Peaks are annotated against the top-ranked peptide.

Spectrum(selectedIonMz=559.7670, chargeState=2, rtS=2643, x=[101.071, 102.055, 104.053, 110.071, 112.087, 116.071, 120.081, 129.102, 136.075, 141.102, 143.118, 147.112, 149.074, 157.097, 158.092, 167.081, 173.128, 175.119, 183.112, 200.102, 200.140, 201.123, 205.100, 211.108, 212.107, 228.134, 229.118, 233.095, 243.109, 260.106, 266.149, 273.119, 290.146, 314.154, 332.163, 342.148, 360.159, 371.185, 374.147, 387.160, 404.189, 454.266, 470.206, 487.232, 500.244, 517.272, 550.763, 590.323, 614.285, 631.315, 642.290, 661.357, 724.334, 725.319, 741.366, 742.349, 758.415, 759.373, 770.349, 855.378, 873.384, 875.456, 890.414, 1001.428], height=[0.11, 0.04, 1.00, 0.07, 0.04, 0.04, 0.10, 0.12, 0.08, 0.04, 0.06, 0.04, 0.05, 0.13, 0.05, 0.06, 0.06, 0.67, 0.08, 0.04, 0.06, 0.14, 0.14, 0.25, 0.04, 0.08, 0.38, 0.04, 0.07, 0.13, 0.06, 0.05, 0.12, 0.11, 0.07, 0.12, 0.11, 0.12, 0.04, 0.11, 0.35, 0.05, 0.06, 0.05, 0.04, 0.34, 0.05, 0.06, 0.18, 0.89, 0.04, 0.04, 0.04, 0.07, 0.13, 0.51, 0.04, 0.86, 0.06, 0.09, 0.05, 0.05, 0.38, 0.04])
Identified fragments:
175.119,y1 +R
290.146,y2 +D
404.189,y3 +N
517.272,y4 +L
631.315,y5 +N
759.373,y6 +Q
890.414,y7 +M
229.118,b2 +(fo)-VT
360.159,b3 +M
158.092,y1-NH3
273.119,y2-NH3
387.160,y3-NH3
500.244,y4-NH3
614.285,y5-NH3
741.366,y6-H2O
742.349,y6-NH3
371.185,y6-H2O²⁺
873.384,y7-NH3
487.232,y8-H2O²⁺
211.108,b2-H2O
342.148,b3-H2O
470.206,b4-H2O
201.123,a2
332.163,a3
550.763,parent-H2O²⁺
200.140,int. NL-CO
205.100,int. TM-CO
228.134,int. NL
233.095,int. TM
243.109,int. QN
260.106,int. MQ
374.147,int. MQN
101.071,immonium Q
104.053,immonium M
112.087,immonium R-NH3
Ranking:
- (fo)-VTMQNLNDR: strong, 85%
- something else: very weak, 15%
PTMs: formylation on the N-terminus
Error: +0.8 ppm
Intensity explained: 81%
Bonds covered: 7 of 8
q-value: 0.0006
Measured neutral mass: 1117.519 Da
Residues whose order the peaks leave open: V1-T2

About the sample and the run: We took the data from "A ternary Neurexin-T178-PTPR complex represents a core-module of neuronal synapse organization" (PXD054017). Species listed for the study: Mus musculus and Rattus norvegicus. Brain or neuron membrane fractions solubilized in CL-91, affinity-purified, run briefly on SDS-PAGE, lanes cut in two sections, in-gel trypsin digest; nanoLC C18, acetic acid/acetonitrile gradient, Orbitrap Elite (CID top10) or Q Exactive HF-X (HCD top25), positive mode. Protease used: trypsin.